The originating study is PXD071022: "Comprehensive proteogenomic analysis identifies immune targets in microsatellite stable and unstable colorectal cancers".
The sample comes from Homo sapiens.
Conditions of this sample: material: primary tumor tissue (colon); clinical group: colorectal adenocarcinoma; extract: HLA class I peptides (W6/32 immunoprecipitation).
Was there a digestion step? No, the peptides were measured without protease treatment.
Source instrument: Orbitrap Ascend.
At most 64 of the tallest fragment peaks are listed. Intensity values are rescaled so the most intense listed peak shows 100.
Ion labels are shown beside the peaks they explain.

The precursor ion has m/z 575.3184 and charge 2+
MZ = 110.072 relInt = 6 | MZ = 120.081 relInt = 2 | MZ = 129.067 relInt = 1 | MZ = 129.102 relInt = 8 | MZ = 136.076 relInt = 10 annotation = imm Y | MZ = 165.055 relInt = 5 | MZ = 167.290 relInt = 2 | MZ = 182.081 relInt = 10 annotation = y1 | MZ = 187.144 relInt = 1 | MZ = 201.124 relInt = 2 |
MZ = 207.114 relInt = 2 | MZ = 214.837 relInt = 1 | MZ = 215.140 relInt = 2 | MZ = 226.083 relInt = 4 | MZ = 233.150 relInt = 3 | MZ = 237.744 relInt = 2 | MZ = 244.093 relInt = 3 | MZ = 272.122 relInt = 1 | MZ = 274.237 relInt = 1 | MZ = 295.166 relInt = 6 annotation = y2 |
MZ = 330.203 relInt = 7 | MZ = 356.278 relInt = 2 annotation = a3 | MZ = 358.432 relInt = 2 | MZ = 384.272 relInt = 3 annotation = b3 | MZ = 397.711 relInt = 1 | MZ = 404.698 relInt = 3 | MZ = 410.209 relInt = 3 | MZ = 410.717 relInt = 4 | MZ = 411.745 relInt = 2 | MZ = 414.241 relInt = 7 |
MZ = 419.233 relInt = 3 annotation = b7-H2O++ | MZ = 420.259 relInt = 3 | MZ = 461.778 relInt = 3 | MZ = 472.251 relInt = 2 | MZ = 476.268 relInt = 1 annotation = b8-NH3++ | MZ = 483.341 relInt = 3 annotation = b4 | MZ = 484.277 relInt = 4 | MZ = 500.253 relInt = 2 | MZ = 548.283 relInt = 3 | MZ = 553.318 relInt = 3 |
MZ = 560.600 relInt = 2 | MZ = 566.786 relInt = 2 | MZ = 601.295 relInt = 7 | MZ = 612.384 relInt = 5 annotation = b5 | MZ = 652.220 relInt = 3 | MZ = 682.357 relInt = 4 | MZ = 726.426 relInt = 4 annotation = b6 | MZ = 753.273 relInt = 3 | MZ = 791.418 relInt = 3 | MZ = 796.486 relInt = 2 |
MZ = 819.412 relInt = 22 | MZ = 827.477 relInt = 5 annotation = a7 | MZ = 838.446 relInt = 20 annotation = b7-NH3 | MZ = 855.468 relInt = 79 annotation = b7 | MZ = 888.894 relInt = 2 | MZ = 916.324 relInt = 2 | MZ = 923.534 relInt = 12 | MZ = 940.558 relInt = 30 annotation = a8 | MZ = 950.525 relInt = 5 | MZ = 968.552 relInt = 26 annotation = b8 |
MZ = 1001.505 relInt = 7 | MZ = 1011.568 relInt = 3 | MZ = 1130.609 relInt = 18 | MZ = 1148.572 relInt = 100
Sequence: RKVVENEIY, probability 99%
Modifications: none; Formula: C51H84N14O16; Monoisotopic mass: 1148.6190 Da; Bonds covered: 6 of 8; From protein: RCC1-like G exchanging factor-like protein (RCC1L, Q96I51); Residues: 208-216; Order not shown by the fragments: R1-V3